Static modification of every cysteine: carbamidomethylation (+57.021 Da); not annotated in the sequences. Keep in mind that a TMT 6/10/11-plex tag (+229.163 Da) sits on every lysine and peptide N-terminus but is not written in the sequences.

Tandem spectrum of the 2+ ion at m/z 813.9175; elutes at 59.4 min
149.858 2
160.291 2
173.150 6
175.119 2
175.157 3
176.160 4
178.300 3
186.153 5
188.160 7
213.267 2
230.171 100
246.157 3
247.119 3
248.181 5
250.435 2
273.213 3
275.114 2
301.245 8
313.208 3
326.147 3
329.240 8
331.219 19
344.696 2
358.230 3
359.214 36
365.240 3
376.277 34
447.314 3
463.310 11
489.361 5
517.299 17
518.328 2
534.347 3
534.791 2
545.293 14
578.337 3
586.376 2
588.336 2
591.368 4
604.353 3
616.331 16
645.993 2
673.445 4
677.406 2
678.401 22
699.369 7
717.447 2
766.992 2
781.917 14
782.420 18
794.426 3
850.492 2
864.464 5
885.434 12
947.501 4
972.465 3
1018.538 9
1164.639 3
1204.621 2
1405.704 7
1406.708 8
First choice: EWAM(+15.99)ADSQSK, probability 0.99
Modifications: oxidation on M4; Formula: C64[13C]8H113N15[15N]2O23S; Calculated mass: 1625.8125 Da; Precursor error: +4.9 ppm; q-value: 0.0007; Source protein: Amyloid beta precursor like protein 1 (Aplp1, Q03157); Taxon: Mus musculus; Residues whose order the peaks leave open: A5-D6
Ion assignments: 230.171 = intact tag, 331.219 = a1, 359.214 = b1, 376.277 = y1, 463.310 = y2, 517.299 = a2, 545.293 = b2, 588.336 = a3, 591.368 = y3, 616.331 = b3, 678.401 = y4, 699.369 = b4-CH4SO, 781.917 = precursor-CH4SO++, 782.420 = precursor-CH4SO++ 13C, 864.464 = y6, 885.434 = b6-CH4SO, 947.501 = y7-CH4SO, 972.465 = b7-CH4SO, 1018.538 = y8-CH4SO, 1204.621 = y9-CH4SO

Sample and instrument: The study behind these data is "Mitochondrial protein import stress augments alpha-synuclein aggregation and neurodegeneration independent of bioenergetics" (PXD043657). The sample comes from Mus musculus. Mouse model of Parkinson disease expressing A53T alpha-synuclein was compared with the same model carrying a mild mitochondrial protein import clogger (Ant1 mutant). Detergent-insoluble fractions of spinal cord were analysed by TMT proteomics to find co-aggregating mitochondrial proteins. The digesting enzyme was trypsin. Instrument | Orbitrap Fusion Lumos.